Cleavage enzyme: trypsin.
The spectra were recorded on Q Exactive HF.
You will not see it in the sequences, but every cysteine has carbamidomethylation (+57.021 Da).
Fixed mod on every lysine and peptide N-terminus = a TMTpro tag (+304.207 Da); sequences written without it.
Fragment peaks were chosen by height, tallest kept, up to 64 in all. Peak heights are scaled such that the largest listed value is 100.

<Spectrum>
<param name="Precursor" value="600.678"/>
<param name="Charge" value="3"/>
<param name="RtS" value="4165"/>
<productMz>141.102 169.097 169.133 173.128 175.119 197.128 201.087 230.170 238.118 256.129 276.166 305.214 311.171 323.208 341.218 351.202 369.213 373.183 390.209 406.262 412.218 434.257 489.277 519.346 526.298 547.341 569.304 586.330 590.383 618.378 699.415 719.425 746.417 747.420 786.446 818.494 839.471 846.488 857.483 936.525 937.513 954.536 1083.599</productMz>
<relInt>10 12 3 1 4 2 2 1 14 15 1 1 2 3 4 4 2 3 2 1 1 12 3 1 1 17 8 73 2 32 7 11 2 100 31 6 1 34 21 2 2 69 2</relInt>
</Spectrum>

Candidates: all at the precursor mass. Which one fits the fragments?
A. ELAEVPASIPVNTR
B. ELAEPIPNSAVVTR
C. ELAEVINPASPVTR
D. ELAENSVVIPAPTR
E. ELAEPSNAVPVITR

It is A, ELAEVPASIPVNTR.

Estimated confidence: 0.99
Labelled peaks: 141.10 PA-CO internal | 169.10 PA internal | 169.13 VP-CO internal | 175.12 y(1) | 197.13 VP internal | 201.09 AE internal | 238.12 PAS-H2O internal | 256.13 PAS internal | 276.17 y(2) | 305.21 intact tag | 311.17 PVN internal | 369.21 PASI internal | 373.18 y(3)-NH3 | 390.21 y(3) | 406.26 a(1) | 412.22 PVNT internal | 434.26 b(1) | 489.28 y(4) | 519.35 a(2) | 547.34 b(2) | 569.30 y(5)-NH3 | 586.33 y(5) | 590.38 a(3) | 618.38 b(3) | 699.42 y(6) | 719.43 a(4) | 747.42 b(4) | 786.45 y(7) | 818.49 a(5) | 839.47 y(8)-H2O | 846.49 b(5) | 857.48 y(8) | 936.53 y(9)-H2O | 937.51 y(9)-NH3 | 954.54 y(9) | 1083.60 b(8)-H2O